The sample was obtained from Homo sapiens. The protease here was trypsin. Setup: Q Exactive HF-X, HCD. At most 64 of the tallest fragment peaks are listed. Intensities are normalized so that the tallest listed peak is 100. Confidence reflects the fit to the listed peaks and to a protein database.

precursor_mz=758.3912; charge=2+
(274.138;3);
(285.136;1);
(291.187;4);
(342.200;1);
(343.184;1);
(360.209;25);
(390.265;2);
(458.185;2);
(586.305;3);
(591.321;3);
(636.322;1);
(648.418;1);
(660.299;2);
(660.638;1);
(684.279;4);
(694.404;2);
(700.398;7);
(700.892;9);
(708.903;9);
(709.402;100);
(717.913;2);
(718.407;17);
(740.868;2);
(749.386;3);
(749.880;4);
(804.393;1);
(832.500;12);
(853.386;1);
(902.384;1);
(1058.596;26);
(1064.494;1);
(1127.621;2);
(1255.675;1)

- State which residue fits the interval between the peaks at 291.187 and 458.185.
  The residue matching the gap of 166.998 is serine (S) with phosphorylation, residue mass 166.998.

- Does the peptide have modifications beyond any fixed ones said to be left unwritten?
  Yes, specifically a heavy SILAC label on R1, phosphorylation on S3 and a heavy SILAC label on R13.

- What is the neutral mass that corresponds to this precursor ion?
  Computed: 1514.768 Da. Method: (m/z − 1.00728) × 2.

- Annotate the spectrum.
  648.418: y6, 832.500: y8, 1058.596: y10, 291.187: b2, 458.185: b3, 684.279: b5, 1064.494: b9, 718.407: y7-NH3, 1127.621: y11-H3PO4, 1255.675: y12-H3PO4, 360.209: b3-H3PO4, 586.305: b5-H3PO4, 709.402: prec-H3PO4^2, 749.386: prec-H2O^2, 749.880: prec-NH3^2

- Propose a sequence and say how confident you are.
  R[+6.0201]QS[+79.9663]PEPSPVTLGR[+6.0201] (very strong)

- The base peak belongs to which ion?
  For m/z 709.402, the assignment is prec-H3PO4^2: the whole peptide after loss of phosphoric acid.

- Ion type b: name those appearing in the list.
  b2, b3, b5 and b9.